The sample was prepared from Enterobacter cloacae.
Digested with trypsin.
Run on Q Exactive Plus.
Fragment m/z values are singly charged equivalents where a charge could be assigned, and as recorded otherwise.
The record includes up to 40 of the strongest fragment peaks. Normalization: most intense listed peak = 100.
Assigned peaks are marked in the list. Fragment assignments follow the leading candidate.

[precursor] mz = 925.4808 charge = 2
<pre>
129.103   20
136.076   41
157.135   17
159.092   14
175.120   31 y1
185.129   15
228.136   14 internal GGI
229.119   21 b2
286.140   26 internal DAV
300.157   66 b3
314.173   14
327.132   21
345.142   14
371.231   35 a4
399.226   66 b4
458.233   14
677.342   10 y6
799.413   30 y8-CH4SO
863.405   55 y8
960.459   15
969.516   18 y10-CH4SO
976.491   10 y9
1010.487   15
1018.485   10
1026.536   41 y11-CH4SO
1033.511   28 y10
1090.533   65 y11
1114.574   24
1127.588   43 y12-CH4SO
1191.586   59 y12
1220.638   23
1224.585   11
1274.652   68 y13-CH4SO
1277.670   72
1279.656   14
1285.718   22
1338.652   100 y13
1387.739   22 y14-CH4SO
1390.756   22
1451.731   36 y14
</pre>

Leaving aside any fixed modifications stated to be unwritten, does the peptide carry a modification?
Yes. Modification entry: oxidation on M16.

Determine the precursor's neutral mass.
1848.947 Da, found by subtracting 1.00728 from the m/z and multiplying the difference by 2.

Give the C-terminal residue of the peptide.
Arginine, written R.

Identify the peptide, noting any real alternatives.
LDAVIFTGGIGENAAM(+15.99)VR
Certainty: high

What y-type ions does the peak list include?
y1, y6, y8, y9, y10, y11, y12, y13 and y14.

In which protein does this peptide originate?
Acetate kinase (ackA, A0ABD0BSG2), residues 325 to 342.

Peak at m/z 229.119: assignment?
The ion at m/z 229.119 is b2, corresponding to the first 2 residues (LD), charge 1+.